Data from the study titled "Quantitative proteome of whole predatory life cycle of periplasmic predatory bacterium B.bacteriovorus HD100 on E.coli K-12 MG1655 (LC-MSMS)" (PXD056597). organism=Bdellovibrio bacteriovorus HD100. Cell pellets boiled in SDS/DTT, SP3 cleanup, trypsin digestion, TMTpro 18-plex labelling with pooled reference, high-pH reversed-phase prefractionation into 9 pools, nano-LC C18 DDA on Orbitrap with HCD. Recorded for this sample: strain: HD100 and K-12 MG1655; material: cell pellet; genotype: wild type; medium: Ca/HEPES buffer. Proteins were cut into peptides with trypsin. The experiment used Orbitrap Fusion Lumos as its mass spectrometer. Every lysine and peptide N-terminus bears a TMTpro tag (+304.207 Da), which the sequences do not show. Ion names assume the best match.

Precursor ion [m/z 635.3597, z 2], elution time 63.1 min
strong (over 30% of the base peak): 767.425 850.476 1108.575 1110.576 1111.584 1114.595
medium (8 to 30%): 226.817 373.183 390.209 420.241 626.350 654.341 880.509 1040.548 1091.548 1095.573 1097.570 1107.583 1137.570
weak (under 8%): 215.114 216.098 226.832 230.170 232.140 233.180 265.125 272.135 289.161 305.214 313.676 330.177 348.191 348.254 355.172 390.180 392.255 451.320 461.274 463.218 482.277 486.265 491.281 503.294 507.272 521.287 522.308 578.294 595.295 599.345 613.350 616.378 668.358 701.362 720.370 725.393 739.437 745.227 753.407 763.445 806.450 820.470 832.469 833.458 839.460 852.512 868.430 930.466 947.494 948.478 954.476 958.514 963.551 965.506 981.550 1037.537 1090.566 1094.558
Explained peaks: y_2 +GR 232.14 | y_3 +G 289.16 | y_4 +T 390.21 | y_5 +I 503.29 | y_6 +L 616.38 | y_7 +F 763.45 | y_8 +S 850.48 | b_1 +D 420.24 | b_2 +S 507.27 | b_3 +F 654.34 | b_4 +L 767.43 | b_5 +I 880.51 | b_6 +T 981.55 | y_2-NH3 215.11 | y_3-NH3 272.14 | y_4-NH3 373.18 | y_5-NH3 486.27 | y_6-NH3 599.35 | y_8-H2O 832.47 | y_8-NH3 833.46 | b_6-H2O 963.55 | a_5 852.51 | prec-H2O^2+ 626.35 | int(TGG) 216.10 | int(SFL) 348.19 | int(SFLI) 461.27 | tag ion 305.21
Peptide call: DSFLITGGR
Match confidence: 0.99
PTMs: only the fixed ones
Elemental formula: C50[13C]7H93N13[15N]2O17
Calculated mass: 1268.7049 Da
Explained intensity: 40%
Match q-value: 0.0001
Stretches of unproven order: G8-R9